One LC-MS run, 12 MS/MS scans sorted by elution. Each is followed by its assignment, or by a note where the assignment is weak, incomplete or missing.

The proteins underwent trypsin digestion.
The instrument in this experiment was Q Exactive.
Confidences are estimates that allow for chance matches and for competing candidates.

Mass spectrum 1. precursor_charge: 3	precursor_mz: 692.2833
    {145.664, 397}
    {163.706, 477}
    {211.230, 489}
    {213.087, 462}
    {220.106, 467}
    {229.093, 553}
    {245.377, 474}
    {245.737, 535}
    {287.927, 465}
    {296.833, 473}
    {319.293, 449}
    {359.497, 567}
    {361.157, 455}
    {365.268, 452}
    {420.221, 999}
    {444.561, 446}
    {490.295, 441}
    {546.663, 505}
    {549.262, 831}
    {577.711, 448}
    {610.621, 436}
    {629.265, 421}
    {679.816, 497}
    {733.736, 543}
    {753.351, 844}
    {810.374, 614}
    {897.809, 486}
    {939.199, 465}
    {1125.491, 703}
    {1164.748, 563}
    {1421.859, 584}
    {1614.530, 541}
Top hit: GAEEGDNNYSGGGGGGFETSGR, low
Explained peaks: y4 at 420.221, y5 at 549.262, y7 at 753.351, y8 at 810.374, y13 at 1125.491, internal-GGGG at 229.093

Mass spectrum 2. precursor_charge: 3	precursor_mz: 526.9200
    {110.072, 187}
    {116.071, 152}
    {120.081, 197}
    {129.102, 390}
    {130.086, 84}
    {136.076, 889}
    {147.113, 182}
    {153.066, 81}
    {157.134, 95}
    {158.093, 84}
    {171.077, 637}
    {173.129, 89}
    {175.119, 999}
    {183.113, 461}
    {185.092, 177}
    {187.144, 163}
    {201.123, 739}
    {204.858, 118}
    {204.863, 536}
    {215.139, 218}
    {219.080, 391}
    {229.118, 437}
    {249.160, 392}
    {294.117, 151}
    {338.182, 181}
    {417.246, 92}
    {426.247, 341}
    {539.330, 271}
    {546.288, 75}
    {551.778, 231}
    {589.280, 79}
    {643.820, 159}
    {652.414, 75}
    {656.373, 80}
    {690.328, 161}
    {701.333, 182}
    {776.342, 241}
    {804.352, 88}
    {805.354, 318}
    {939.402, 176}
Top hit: LDTM[+15.9949]AAEREELER, fairly high
Explained peaks: y1 at 175.119, y3 at 417.246, y4 at 546.288, y9^2 at 551.778, b2 at 229.118, y1-NH3 at 158.093, a2 at 201.123

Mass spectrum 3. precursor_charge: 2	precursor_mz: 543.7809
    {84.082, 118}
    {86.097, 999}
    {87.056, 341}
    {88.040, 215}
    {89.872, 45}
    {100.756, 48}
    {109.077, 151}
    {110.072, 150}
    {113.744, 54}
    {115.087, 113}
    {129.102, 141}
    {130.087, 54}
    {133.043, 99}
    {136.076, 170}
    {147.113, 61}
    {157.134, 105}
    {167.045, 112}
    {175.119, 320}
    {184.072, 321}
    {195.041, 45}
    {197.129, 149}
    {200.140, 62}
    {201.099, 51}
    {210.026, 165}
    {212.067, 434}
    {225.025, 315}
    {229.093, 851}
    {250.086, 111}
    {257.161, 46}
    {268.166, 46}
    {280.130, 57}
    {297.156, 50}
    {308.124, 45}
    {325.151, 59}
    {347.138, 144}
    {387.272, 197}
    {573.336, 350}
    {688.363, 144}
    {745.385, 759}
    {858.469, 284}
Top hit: NNIGEGGVAGAK, fairly high
Explained peaks: y1 at 147.113, y8 at 688.363, y9 at 745.385, y10 at 858.469, b2 at 229.093, y1-H2O at 129.102, y1-NH3 at 130.087, y2-H2O at 200.140, y3-H2O at 257.161, b2-NH3 at 212.067, b3-NH3 at 325.151, a1 at 87.056, a2 at 201.099, immonium K-NH3 at 84.082, immonium L/I at 86.097

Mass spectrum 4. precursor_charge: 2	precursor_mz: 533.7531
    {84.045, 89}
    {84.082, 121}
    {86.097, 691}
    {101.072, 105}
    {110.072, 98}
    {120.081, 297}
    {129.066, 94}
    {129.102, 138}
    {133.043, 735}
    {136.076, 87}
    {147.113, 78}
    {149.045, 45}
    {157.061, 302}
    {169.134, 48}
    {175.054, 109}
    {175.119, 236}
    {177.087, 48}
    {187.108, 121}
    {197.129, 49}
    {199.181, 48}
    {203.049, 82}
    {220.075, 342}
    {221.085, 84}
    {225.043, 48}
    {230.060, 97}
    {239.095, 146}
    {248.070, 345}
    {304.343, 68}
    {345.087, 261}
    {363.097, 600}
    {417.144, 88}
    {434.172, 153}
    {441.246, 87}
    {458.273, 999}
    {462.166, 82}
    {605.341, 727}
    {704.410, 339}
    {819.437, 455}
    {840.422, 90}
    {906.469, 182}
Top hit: C[+57.0215]SDVFPVSR, high
Explained peaks: y1 at 175.119, y4 at 458.273, y5 at 605.341, y6 at 704.410, y7 at 819.437, y8 at 906.469, b2 at 248.070, b3 at 363.097, b4 at 462.166, y4-NH3 at 441.246, b2-H2O at 230.060, b3-H2O at 345.087, a1 at 133.043, a2 at 220.075, a4 at 434.172, internal-PV-CO at 169.134, internal-VS at 187.108, internal-PV at 197.129, immonium F at 120.081

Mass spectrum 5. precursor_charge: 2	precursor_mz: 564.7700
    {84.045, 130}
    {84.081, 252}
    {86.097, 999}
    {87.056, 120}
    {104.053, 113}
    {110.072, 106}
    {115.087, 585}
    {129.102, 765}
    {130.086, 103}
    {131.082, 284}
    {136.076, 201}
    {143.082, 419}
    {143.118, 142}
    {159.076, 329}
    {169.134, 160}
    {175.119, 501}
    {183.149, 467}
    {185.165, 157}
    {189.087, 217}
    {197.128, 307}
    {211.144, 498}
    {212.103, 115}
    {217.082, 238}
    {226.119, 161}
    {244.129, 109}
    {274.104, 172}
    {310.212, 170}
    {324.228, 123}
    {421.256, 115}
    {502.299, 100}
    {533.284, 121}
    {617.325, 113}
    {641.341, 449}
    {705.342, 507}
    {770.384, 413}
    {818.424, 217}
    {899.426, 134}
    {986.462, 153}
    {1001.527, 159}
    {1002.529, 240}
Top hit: AASEEGYVFR, high
Explained peaks: y1 at 175.119, y3 at 421.256, y5 at 641.341, y6 at 770.384, y7 at 899.426, y8 at 986.462, b2 at 143.082, b3-H2O at 212.103, a2 at 115.087, immonium E-H2O at 84.045, immonium Y at 136.076

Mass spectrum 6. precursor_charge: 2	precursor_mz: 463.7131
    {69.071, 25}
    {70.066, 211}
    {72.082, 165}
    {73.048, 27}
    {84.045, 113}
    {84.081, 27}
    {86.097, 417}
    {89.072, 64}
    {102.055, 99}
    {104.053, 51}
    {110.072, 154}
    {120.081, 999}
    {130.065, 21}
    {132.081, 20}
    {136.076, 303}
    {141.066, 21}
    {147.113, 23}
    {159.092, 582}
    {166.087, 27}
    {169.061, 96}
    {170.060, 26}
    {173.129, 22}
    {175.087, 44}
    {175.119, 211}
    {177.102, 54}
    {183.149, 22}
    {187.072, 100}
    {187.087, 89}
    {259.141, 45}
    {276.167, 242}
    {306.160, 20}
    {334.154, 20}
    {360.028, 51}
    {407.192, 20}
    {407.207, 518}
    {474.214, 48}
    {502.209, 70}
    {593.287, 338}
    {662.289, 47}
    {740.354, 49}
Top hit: EGFWMTR, high
Explained peaks: y1 at 175.119, y2 at 276.167, y3 at 407.207, y4 at 593.287, y5 at 740.354, b2 at 187.072, y2-NH3 at 259.141, b2-H2O at 169.061, b4-H2O at 502.209, a1 at 102.055, internal-FW-CO at 306.160, internal-FW at 334.154, immonium E-H2O at 84.045, immonium M at 104.053, immonium F at 120.081, immonium W at 159.092

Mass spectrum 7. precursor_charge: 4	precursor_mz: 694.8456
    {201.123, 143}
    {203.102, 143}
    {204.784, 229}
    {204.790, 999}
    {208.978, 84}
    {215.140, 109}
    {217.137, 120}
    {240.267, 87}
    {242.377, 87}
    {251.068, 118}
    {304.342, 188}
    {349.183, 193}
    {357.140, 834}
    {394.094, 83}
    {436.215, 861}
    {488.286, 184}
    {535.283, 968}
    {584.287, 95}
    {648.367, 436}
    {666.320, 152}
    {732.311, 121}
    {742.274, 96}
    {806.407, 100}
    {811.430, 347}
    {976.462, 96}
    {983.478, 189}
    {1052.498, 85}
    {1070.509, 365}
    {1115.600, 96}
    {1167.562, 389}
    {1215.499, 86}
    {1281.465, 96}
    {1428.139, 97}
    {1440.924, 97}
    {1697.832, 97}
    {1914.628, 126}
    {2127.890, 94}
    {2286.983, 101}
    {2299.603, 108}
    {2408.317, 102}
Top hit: TLTGHDHNVSSVTFLPSGDYLVSSSR, fairly high
Explained peaks: y3 at 349.183, y4 at 436.215, y5 at 535.283, y6 at 648.367, y7 at 811.430, y9 at 983.478, y10 at 1070.509, y11 at 1167.562, y11^2 at 584.287, b2 at 215.140, y10-H2O at 1052.498, y16-NH3 at 1697.832, b13-H2O^2 at 666.320, internal-VT at 201.123, internal-PSGD at 357.140

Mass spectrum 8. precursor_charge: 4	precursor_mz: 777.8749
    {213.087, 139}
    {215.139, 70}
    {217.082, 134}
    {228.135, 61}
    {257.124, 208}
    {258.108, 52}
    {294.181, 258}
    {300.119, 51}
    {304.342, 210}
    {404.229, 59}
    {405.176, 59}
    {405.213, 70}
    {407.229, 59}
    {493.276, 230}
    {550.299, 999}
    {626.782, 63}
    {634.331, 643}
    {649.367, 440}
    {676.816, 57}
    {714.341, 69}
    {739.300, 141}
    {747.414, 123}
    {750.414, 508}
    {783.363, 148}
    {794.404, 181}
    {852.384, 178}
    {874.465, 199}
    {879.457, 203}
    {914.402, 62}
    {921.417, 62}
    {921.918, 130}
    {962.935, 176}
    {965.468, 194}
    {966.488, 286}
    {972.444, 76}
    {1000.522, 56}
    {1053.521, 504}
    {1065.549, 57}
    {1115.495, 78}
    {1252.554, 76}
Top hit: AEEDSGRLEQHVVDFETISSETVGAQFK, fairly high
Explained peaks: y2 at 294.181, y4 at 493.276, y5 at 550.299, y6 at 649.367, y7 at 750.414, y8 at 879.457, y9 at 966.488, y10 at 1053.521, y12^2 at 634.331, b10 at 1115.495, b11 at 1252.554, b11^2 at 626.782, b14^2 at 783.363, b16^2 at 921.417, y3-H2O at 404.229, y3-NH3 at 405.213, b17-H2O^2 at 962.935, internal-TI at 215.139, internal-SE at 217.082, internal-VGA at 228.135, internal-GAQ at 257.124, internal-EQ at 258.108, b16^2 M+1 at 921.918

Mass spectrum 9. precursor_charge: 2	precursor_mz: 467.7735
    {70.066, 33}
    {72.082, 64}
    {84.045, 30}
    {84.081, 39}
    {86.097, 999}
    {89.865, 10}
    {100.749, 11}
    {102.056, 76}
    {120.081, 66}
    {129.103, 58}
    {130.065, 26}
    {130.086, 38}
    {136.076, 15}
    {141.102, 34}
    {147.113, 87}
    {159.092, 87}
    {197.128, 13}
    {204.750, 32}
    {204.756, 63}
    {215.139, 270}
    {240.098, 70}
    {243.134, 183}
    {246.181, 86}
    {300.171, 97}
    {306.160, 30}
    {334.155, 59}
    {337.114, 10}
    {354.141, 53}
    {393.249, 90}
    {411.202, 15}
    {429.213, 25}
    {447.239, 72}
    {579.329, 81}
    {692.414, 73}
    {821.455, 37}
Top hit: LEIWFVK, high
Explained peaks: y1 at 147.113, y2 at 246.181, y3 at 393.249, y4 at 579.329, y5 at 692.414, y6 at 821.455, b2 at 243.134, y1-H2O at 129.103, y1-NH3 at 130.086, a2 at 215.139, internal-IW at 300.171, internal-WF-CO at 306.160, internal-WF at 334.155, internal-EIW-H2O at 411.202, internal-EIW at 429.213, internal-IWF at 447.239, immonium V at 72.082, immonium E-H2O at 84.045, immonium K-NH3 at 84.081, immonium L/I at 86.097, immonium E at 102.056, immonium F at 120.081, immonium W at 159.092

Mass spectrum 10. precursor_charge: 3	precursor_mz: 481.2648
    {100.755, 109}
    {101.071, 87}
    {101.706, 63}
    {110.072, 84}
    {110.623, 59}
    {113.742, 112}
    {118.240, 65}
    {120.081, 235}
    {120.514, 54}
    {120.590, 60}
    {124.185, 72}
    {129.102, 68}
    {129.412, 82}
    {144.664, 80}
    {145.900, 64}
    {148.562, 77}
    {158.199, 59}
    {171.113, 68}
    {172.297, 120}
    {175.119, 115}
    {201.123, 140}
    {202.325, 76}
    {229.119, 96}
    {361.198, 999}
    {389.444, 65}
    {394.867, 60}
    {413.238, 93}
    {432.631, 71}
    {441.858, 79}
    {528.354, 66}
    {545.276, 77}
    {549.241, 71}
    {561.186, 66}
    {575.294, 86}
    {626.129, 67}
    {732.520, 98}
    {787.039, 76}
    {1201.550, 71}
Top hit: IDLAVNQIVDWR, fairly high
Explained peaks: y1 at 175.119, y2 at 361.198, y4 at 575.294, b2 at 229.119, b4 at 413.238, a2 at 201.123, immonium Q at 101.071

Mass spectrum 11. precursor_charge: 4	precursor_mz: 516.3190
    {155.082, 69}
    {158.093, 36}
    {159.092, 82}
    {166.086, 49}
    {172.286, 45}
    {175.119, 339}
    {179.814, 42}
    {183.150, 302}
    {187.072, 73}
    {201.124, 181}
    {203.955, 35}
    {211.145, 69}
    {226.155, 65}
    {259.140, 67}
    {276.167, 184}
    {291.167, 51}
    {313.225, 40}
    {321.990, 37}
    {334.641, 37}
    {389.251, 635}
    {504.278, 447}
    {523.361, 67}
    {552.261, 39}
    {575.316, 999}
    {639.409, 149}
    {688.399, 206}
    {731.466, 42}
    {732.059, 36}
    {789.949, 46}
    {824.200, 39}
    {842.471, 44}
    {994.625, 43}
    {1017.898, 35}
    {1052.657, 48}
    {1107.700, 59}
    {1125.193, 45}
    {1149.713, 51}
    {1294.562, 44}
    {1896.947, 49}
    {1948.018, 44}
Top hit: KPGFIRPVVLLGPIADITR, high
Explained peaks: y1 at 175.119, y2 at 276.167, y3 at 389.251, y4 at 504.278, y5 at 575.316, y6 at 688.399, y8 at 842.471, b2 at 226.155, b9 at 994.625, b10 at 1107.700, b12^2 at 639.409, y1-NH3 at 158.093, y2-NH3 at 259.140, internal-PG at 155.082, internal-PI-CO at 183.150, internal-AD at 187.072, internal-PI at 211.145

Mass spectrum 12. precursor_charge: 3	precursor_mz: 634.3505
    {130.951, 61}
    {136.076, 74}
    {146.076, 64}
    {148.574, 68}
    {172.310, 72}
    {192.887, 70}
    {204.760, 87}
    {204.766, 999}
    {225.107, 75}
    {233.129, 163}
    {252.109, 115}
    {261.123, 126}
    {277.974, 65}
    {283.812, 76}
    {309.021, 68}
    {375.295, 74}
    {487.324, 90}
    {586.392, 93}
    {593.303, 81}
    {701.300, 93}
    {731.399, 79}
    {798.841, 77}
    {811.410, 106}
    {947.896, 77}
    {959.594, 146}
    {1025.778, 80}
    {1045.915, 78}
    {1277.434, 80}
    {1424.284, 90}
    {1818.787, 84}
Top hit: HNLIDFAMPYIVQVLK, fairly high
Explained peaks: y4 at 487.324, y5 at 586.392, y8 at 959.594, b2 at 252.109, b5 at 593.303, b7 at 811.410, immonium Y at 136.076